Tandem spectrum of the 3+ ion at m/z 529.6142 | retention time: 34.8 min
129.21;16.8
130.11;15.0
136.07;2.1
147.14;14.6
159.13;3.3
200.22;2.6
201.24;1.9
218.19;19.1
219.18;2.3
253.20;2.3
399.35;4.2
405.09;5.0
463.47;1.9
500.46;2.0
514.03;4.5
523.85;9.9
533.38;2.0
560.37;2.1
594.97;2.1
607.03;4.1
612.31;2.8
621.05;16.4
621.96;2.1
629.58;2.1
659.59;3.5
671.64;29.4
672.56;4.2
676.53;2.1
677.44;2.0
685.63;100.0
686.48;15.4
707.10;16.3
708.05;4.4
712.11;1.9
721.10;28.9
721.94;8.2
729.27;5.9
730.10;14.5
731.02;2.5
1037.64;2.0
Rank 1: LREELRQEWEAK
Assignment confidence: 99%
Chemical formula: C69H111N21O22 | Calculated monoisotopic mass: 1585.8213 Da | Cleavages seen: 6 of 11 | Order taken from the database: L1-R2, E4-E8
Explained peaks: 129.21 -> y1-H2O, 147.14 -> y1, 159.13 -> imm. W, 218.19 -> y2, 253.20 -> b2-NH3, 523.85 -> p-H2O^3+, 533.38 -> y4, 594.97 -> y9^2+, 621.05 -> b9^2+, 659.59 -> y10^2+, 676.53 -> b10-H2O^2+, 685.63 -> b10^2+, 721.10 -> b11^2+

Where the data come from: The specimen is from Homo sapiens. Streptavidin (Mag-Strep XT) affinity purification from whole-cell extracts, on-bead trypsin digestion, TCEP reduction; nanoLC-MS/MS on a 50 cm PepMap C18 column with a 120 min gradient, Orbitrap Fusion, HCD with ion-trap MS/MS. The peptides come from proteins digested with trypsin. Setup: Orbitrap Fusion, HCD. Low-resolution MS/MS; allow 0.5 m/z on fragment masses.